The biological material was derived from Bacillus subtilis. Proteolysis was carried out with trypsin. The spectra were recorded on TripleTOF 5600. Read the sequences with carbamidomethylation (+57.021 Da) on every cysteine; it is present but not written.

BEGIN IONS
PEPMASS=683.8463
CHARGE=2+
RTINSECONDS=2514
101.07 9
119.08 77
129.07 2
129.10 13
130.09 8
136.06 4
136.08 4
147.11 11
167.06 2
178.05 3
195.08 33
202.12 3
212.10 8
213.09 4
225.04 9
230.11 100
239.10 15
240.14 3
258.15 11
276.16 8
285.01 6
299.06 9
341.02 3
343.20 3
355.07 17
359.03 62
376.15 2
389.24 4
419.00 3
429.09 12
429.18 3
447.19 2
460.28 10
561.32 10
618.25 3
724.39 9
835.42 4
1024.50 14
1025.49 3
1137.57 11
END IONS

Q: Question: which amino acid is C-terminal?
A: Lysine, i.e. K.

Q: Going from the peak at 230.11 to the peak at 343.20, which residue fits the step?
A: The gap amounts to 113.09; the matching residue is leucine or isoleucine (L/I) at residue mass 113.08.

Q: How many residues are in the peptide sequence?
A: 12 residues in total.

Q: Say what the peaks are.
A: 147.11 (y1 +K), 276.16 (y2 +E), 389.24 (y3 +L), 460.28 (y4 +A), 561.32 (y5 +T), 724.39 (y6 +Y), 1024.50 (y9 +GDQ), 1137.57 (y10 +L), 230.11 (b2 +TQ), 343.20 (b3 +L), 129.10 (y1-H2O), 130.09 (y1-NH3), 258.15 (y2-H2O), 835.42 (y7-NH3), 212.10 (b2-H2O), 213.09 (b2-NH3), 202.12 (a2), 101.07 (imm. Q), 136.08 (imm. Y)

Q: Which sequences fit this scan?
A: {"TQLGDQYTALEK": "secure"}

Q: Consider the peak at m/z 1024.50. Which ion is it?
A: m/z 1024.50 is y9: the last 9 residues (GDQYTALEK), charge 1+.

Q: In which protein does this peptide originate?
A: Foldase protein PrsA (prsA, P24327), residues 83 to 94.